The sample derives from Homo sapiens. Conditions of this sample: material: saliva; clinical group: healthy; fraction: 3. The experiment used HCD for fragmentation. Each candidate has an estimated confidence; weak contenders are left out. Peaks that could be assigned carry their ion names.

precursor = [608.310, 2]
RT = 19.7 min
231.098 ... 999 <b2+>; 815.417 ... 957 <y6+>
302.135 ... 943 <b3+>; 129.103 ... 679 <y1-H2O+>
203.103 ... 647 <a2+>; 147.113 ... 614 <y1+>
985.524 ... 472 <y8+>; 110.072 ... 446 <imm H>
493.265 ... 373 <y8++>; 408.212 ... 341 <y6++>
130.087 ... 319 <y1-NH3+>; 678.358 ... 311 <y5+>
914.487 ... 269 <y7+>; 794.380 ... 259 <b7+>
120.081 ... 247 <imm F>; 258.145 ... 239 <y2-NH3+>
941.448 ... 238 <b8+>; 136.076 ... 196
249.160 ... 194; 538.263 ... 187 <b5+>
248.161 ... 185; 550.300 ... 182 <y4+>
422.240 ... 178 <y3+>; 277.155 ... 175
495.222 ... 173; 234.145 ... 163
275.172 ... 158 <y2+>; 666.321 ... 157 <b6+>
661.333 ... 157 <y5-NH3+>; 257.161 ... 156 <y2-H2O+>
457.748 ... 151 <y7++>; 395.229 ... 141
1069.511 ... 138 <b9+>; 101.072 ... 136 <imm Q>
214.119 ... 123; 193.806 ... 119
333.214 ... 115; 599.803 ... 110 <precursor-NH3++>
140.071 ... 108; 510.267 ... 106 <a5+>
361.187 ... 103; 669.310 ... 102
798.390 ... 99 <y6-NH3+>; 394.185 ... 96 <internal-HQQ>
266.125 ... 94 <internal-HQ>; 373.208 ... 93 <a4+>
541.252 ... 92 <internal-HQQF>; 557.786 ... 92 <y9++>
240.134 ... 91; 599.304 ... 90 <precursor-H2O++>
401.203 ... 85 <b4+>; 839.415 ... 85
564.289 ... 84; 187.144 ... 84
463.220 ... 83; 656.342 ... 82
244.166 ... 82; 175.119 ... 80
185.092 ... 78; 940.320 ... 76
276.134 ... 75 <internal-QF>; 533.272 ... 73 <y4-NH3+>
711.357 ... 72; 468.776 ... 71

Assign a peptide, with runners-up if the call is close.
TEAVHQQFQK
ID confidence: 0.99
Alternatives: none close

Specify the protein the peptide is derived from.
Serpin B13 (SERPINB13, Q9UIV8), residues 79 to 88.

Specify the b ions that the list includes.
b2, b3, b4, b5, b6, b7, b8 and b9.

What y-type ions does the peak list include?
y1, y2, y3, y4, y5, y6, y7, y8 and y9.